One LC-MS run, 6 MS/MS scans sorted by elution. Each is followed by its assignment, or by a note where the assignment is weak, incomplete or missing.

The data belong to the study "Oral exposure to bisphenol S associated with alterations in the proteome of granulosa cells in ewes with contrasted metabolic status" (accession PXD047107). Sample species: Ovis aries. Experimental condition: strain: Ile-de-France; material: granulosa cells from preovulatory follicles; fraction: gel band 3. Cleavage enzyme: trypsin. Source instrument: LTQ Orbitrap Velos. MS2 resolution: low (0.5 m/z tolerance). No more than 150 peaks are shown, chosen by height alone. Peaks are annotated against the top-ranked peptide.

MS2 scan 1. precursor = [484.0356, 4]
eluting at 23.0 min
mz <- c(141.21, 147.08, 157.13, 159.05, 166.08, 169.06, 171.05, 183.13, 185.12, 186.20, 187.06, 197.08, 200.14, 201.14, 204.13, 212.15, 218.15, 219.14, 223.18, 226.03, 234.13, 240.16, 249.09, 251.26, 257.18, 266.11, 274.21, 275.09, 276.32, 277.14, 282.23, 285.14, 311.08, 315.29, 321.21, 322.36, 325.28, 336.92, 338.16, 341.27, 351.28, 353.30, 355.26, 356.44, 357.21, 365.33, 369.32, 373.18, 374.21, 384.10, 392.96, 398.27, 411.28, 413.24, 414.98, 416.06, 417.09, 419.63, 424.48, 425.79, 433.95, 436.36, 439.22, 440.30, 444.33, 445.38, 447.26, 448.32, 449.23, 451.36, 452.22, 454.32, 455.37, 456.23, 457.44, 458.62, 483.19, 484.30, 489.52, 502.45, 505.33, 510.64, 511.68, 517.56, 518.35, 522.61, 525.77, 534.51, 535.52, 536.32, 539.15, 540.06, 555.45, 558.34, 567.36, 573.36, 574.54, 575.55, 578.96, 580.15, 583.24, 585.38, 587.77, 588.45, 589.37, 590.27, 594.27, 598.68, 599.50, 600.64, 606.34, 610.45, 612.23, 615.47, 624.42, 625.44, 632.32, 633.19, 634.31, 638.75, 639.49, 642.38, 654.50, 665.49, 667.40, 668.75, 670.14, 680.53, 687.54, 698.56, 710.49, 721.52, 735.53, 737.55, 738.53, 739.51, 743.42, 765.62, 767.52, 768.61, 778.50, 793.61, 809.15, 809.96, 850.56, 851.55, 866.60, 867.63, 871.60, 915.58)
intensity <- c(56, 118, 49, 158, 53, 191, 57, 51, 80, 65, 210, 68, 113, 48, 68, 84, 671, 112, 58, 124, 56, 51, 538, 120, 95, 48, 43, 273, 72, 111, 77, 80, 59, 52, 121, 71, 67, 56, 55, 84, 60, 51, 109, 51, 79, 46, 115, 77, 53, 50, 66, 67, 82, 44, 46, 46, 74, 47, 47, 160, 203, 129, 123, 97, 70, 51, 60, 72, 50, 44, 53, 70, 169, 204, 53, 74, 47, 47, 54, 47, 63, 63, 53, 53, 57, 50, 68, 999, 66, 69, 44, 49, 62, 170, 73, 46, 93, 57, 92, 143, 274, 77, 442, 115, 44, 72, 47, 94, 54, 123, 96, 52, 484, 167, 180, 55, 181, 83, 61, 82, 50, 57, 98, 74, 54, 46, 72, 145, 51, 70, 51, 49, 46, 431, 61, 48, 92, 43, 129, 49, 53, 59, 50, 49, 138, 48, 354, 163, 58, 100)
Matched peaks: none
Candidate sequences: none found

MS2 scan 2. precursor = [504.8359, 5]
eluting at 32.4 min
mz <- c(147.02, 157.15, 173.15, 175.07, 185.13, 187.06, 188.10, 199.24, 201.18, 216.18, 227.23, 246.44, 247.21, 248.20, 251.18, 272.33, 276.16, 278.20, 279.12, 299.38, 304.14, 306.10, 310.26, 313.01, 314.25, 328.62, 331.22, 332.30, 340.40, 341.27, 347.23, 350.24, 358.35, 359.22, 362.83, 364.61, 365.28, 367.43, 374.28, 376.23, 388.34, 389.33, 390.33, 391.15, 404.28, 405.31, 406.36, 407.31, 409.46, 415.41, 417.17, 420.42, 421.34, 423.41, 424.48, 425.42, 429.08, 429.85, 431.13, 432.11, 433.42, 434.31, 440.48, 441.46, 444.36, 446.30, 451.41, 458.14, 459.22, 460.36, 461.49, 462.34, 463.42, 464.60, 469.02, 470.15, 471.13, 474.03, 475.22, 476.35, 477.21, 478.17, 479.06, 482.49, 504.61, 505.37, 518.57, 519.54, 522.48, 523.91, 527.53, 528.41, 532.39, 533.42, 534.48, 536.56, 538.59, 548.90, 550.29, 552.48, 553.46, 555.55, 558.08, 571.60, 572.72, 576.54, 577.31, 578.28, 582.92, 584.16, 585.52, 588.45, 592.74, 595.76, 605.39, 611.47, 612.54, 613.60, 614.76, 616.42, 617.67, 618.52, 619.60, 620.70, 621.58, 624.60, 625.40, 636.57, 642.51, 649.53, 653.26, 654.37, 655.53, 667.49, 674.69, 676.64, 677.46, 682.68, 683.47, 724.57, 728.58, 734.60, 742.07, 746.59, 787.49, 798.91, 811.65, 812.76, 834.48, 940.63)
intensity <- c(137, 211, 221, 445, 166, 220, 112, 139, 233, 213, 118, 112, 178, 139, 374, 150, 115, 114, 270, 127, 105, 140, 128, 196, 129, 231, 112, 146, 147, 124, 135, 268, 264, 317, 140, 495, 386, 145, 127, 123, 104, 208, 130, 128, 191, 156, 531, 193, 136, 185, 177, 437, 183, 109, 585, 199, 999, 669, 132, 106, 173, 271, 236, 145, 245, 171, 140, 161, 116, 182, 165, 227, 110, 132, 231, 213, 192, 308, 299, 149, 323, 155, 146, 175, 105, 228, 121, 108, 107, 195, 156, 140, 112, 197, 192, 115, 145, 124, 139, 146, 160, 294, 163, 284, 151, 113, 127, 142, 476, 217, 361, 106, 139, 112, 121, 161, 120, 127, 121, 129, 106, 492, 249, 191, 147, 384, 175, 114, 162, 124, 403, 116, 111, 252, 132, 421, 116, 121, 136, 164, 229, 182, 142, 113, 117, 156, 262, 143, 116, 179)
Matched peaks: 310.26 (y2) | 424.48 (y3) | 552.48 (y4) | 653.26 (y5) | 724.57 (y6) | 811.65 (y7) | 940.63 (y8) | 676.64 (y12++) | 585.52 (b10++) | 406.36 (y3-H2O or y7++) | 425.42 (y3 isotope) | 654.37 (y5 isotope) | 812.76 (y7 isotope)
Candidate sequences:
* ISYNPDEPSKPSNIESATKNYK, carrying a calcium ion in place of two protons (+37.947 Da) at an undetermined site: 90%

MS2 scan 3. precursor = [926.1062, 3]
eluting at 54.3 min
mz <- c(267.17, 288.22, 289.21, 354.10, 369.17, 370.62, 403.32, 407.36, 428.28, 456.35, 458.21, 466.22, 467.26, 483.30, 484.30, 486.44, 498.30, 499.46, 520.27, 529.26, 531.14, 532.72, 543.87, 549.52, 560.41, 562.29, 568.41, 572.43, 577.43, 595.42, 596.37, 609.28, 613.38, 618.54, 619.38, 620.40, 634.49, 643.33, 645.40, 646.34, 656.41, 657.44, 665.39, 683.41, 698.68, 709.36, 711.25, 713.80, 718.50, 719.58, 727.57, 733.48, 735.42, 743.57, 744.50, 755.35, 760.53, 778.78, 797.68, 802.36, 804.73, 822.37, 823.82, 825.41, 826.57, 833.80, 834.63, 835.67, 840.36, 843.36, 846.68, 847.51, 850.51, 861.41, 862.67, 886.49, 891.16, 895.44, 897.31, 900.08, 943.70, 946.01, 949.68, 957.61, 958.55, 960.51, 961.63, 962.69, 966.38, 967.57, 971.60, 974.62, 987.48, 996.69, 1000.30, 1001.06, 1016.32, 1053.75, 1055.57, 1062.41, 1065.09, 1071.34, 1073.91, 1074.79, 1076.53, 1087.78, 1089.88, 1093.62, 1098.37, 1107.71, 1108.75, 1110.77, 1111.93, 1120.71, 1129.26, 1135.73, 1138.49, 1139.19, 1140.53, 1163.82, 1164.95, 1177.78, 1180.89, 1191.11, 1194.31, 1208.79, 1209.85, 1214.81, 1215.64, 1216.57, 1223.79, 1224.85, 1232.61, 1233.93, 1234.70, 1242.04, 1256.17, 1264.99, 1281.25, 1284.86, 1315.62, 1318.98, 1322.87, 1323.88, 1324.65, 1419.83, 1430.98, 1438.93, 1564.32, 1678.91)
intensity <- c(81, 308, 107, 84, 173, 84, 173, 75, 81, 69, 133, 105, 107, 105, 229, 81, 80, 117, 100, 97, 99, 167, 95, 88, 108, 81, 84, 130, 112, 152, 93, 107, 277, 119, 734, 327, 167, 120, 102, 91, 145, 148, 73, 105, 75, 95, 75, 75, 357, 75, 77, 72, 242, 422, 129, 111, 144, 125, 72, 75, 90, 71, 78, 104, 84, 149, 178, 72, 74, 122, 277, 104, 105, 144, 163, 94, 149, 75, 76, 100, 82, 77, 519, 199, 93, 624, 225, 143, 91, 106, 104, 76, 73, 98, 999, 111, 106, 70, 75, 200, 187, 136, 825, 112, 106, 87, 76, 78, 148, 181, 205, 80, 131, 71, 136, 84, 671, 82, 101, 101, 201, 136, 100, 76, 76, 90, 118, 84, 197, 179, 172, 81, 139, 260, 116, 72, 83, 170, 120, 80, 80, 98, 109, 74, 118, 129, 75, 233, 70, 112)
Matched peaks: 577.43 (y5) | 634.49 (y6) | 735.42 (y7) | 862.67 (y17++) | 949.68 (y19++) | 1000.30 (y20++) | 1073.91 (y21++) | 1138.49 (y22++) | 966.38 (b9) | 1264.99 (b25++) | 1315.62 (b26++) | 861.41 (b8-H2O) | 733.48 (b15-H2O++)
Candidate sequences:
* SEN(+0.98)GLEFTSSGSANTETTKVTGSLETK: 75%
* SENGLEFTSSGSAN(+0.98)TETTKVTGSLETK: 10%

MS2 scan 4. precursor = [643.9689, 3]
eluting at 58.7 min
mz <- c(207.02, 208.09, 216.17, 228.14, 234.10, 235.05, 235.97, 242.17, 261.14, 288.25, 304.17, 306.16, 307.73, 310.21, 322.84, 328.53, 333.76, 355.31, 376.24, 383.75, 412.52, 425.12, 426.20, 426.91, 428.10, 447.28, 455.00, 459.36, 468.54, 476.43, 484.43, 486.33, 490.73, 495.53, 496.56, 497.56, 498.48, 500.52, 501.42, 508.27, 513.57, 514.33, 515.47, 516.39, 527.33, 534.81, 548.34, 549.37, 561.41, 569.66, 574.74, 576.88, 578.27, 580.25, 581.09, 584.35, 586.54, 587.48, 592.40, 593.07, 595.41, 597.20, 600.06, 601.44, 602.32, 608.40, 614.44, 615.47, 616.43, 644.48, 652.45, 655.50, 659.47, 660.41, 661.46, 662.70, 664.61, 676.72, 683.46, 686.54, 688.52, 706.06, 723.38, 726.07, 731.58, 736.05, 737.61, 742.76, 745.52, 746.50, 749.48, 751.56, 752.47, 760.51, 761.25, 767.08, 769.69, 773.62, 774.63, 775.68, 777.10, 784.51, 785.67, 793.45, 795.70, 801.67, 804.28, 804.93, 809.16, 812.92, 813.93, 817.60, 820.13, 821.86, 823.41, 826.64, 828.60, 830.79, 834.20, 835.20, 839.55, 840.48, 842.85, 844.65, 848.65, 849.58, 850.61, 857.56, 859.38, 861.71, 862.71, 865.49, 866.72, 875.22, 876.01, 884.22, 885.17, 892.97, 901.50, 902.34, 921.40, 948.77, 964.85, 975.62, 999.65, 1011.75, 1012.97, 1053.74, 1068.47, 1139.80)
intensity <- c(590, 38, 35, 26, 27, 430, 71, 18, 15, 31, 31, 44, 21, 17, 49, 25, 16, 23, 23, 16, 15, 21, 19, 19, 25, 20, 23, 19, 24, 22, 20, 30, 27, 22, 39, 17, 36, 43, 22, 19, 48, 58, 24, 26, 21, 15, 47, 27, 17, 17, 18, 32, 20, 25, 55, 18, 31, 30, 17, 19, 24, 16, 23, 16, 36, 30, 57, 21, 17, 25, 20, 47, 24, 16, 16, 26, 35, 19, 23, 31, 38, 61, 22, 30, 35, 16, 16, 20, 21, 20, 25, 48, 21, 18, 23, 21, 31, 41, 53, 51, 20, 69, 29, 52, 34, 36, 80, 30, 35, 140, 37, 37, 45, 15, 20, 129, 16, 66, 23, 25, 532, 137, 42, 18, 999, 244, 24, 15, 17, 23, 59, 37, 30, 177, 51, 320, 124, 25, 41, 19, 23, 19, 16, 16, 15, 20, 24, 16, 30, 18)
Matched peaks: 234.10 (y2) | 548.34 (y4) | 812.92 (y14++) | 848.65 (y15++) | 884.22 (y16++) | 235.05 (b2) | 306.16 (b3) | 207.02 (a2) | 804.28 (y14-H2O++ or y14-NH3++) | 875.22 (y16-H2O++ or y16-NH3++)
Candidate sequences:
* YAASSYLTLTGSEWKSK with a calcium ion in place of two protons (+37.947 Da); the site is not settled: 90%

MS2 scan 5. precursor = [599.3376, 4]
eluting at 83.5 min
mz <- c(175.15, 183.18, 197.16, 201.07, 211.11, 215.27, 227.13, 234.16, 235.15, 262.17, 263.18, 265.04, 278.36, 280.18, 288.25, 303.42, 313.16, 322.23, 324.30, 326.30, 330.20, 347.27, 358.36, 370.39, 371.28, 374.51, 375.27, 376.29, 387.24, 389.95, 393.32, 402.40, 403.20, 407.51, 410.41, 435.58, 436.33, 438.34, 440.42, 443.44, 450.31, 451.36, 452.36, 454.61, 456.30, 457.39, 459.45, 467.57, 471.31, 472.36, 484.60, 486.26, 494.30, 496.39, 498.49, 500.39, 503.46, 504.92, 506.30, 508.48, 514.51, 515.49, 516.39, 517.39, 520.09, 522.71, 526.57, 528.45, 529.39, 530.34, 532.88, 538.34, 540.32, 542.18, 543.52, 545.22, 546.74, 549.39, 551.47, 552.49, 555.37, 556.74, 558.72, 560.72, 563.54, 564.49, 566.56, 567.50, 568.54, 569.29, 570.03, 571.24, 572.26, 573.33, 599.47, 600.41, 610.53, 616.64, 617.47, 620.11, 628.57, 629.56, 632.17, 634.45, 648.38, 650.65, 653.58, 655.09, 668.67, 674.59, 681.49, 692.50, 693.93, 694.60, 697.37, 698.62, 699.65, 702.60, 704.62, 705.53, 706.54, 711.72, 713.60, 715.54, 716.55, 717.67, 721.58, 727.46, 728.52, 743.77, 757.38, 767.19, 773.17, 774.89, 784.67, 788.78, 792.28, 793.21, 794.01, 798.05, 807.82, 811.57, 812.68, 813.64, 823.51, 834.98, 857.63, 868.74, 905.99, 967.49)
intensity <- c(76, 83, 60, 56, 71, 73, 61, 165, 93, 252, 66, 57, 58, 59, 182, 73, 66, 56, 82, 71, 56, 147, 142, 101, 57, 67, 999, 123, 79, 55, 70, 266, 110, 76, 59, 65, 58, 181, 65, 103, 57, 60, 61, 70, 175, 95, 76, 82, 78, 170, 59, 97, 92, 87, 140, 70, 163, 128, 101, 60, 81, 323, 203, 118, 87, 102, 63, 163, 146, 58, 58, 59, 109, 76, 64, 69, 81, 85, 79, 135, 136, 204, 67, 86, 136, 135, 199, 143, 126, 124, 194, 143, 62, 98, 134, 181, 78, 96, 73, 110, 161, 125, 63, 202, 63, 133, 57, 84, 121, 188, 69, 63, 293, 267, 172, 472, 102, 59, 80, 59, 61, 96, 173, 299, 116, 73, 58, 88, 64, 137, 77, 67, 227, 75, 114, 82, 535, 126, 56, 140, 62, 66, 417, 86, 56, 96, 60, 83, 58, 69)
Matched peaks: 175.15 (y1) | 610.53 (y4) | 650.65 (y10++) | 693.93 (y11++) | 792.28 (y13++) | 262.17 (b2) | 375.27 (b3) | 472.36 (b4) | 698.62 (b6) | 812.68 (b7) | 681.49 (b6-NH3) | 234.16 (a2) | 347.27 (a3) | 743.77 (y12++ or b13++) | 376.29 (b3 isotope) | 699.65 (b6 isotope) | 813.64 (b7 isotope)
Candidate sequences:
* NFIPLLNPVSQDFVSLLH(+57.02)KR: 35%
* NFIPLLNPVSQDFVSLLHK(+57.02)R: 20%
* NFIPLLNPVSQD(+57.02)FVSLLHKR: 15%
* another sequence or form: 30%

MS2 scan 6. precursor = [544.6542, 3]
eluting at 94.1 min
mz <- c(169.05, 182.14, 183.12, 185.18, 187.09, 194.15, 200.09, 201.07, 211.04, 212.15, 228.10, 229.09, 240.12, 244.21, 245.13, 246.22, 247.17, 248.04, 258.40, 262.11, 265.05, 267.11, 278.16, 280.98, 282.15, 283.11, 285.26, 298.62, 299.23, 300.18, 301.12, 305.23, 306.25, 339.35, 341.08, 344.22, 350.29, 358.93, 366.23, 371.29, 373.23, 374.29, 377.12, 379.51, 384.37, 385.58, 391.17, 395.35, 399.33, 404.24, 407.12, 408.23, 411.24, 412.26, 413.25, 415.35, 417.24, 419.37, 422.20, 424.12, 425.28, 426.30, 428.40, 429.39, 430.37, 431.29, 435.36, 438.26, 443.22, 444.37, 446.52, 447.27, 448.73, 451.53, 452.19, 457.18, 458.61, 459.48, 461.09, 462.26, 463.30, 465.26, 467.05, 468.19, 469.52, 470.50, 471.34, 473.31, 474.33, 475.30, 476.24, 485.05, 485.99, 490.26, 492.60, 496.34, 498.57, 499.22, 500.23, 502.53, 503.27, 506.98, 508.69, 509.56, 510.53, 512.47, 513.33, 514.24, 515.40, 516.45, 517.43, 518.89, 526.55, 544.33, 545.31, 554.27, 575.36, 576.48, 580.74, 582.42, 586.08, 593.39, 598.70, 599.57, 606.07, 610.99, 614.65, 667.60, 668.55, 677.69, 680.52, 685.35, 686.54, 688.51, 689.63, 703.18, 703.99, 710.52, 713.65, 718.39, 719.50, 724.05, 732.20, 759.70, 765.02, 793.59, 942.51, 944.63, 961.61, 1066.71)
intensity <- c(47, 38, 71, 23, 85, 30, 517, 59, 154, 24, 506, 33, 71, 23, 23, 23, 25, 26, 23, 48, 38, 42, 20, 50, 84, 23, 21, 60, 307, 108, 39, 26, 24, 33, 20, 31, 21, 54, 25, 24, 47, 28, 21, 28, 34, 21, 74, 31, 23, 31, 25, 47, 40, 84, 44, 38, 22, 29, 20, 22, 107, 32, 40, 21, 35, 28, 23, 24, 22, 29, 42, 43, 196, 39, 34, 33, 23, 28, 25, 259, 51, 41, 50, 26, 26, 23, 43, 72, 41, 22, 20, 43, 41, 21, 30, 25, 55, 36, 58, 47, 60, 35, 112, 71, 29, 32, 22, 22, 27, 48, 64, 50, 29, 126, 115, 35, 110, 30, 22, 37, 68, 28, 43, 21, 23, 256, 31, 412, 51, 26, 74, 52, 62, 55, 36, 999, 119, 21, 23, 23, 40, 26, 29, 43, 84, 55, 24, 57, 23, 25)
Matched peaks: none
Candidate sequences: no confident match